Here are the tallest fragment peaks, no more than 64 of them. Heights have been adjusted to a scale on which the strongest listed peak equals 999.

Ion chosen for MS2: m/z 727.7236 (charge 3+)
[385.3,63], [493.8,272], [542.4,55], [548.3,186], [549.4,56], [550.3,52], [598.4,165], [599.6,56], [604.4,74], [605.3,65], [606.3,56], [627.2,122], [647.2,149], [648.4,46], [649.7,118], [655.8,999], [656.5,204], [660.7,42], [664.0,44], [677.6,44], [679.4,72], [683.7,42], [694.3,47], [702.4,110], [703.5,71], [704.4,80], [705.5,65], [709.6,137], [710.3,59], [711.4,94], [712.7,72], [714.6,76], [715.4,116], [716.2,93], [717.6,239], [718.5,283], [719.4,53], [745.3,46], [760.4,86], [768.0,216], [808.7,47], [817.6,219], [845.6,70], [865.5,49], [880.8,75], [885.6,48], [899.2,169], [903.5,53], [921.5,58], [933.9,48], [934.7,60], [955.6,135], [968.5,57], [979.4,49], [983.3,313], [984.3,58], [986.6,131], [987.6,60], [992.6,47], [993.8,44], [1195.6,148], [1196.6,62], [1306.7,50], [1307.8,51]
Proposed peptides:
* TDPASERPVELPELVYIPR | 0.99
Modified residues: none; Chemical formula: C98H157N25O31; Error: +0.6 ppm; Intensity explained: 38%; Cleavages seen: 7 of 18; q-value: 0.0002; From protein: Lipoxygenase (KP509_04G079400, A0A8T2UUG6); Location: 242-260; Protein's organism: Ceratopteris richardii; Neutral mass: 2180.149 Da; Residues the ladder does not order: T1-D2, A4-L11, P12-E13, Y16-I17, P18-R19
Ions assigned:
[385.3,63] none, [493.8,272] y8++, [542.4,55] none, [548.3,186] y4, [549.4,56] y4 isotope, [550.3,52] none, [598.4,165] b11++, [599.6,56] none, [604.4,74] none, [605.3,65] none, [606.3,56] none, [627.2,122] none, [647.2,149] b12++ or y5, [648.4,46] none, [649.7,118] none, [655.8,999] none, [656.5,204] none, [660.7,42] none, [664.0,44] none, [677.6,44] none, [679.4,72] none, [683.7,42] none, [694.3,47] none, [702.4,110] b13-H2O++, [703.5,71] none, [704.4,80] none, [705.5,65] none, [709.6,137] none, [710.3,59] none, [711.4,94] b13++, [712.7,72] none, [714.6,76] none, [715.4,116] none, [716.2,93] none, [717.6,239] none, [718.5,283] none, [719.4,53] none, [745.3,46] none, [760.4,86] y6, [768.0,216] b14++, [808.7,47] none, [817.6,219] b15++, [845.6,70] none, [865.5,49] none, [880.8,75] none, [885.6,48] none, [899.2,169] y15++ or b16++, [903.5,53] none, [921.5,58] none, [933.9,48] none, [934.7,60] y16++, [955.6,135] b17++, [968.5,57] y8-H2O, [979.4,49] none, [983.3,313] y17++, [984.3,58] none, [986.6,131] y8, [987.6,60] y8 isotope, [992.6,47] none, [993.8,44] none, [1195.6,148] b11, [1196.6,62] b11 isotope, [1306.7,50] none, [1307.8,51] none

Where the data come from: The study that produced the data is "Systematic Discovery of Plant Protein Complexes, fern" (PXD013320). The sample was sourced from Ceratopteris richardii. Sample details: run type: fraction series; material: frond extract; extract: native extract, size exclusion chromatography. Peptides were produced with trypsin as the protease. Acquired on Orbitrap Fusion. Low-resolution MS/MS; allow 0.5 m/z on fragment masses.